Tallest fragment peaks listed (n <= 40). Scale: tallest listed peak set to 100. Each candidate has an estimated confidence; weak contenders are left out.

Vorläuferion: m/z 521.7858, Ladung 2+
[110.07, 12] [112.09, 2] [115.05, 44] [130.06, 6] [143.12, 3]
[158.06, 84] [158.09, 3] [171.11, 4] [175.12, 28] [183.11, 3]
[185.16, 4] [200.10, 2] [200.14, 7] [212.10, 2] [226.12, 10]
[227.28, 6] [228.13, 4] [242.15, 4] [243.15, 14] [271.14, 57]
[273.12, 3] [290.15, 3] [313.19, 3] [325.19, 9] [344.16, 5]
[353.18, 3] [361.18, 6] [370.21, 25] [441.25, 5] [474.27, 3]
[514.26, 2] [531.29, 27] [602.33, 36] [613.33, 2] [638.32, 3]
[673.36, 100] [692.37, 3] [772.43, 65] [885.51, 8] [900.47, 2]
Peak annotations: y1 at 175.12, y2 at 290.15, y3 at 361.18, y4 at 474.27, y5 at 531.29, y6 at 602.33, y7 at 673.36, y8 at 772.43, y9 at 885.51, b1 at 158.06, b2 at 271.14, b3 at 370.21, b4 at 441.25, y1-NH3 at 158.09, y2-NH3 at 273.12, y3-NH3 at 344.16, y5-NH3 at 514.26, b3-NH3 at 353.18, a1 at 130.06, a2 at 243.15, int VA-CO at 143.12, int VA at 171.11, int AAG at 200.10, int VAA at 242.15, int AAGL at 313.19, imm. R-NH3 at 112.09
First choice: (carb)-NIVAAGLADR
Reliability: 0.90
Mods: carbamylation on the N-terminus
Molecular formula: C43H75N15O15
Precursor error: +0.3 ppm
Share of listed intensity explained: 82%
Bonds covered: 9 of 9
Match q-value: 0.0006

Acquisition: The sample was digested using trypsin. Fragmentation method: HCD.